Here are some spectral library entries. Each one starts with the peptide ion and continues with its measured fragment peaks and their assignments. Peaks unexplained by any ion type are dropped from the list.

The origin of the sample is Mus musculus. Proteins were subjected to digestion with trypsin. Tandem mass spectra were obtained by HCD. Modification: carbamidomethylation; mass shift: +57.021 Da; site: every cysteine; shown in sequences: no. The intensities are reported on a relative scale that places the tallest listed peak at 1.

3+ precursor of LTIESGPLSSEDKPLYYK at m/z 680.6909
> 129.102	0.50 y1-18
> 136.076	0.23 immonium Y
> 147.113	0.39 y1
> 187.144	0.83 a2
> 197.127	0.31 b2-18
> 215.139	0.97 b2
> 310.179	0.74 y2
> 683.378	0.90 y5
> 720.376	0.39 y12^2
> 720.873	0.58 y12^2 M+1
> 748.889	0.75 y13^2
> 792.403	0.65 y14^2
> 811.483	0.37 y6
> 847.912	0.49 y15-18^2
> 1142.583	0.83 y9
> 1229.606	1.00 b12
Probability correct: 99%

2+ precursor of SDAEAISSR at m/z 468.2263
> 175.118	0.50 y1
> 203.066	0.53 b2
> 349.182	0.46 y3
> 462.273	0.52 y4
> 533.307	1.00 y5
> 662.352	0.76 y6
> 733.384	0.77 y7
Probability correct: 99%

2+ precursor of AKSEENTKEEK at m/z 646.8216
> 129.103	0.90 y1-18
> 147.112	0.07 y1
> 200.139	0.22 b2
> 258.145	0.10 y2-18
> 611.304	0.19 y10^2
> 634.339	0.13 y5
> 637.817	0.08 parent-18^2
> 748.382	0.14 y6
> 877.431	0.18 y7
> 1006.476	0.14 y8
> 1017.491	0.09 b9
> 1093.496	1.00 y9
> 1146.544	0.10 b10
Probability correct: 99%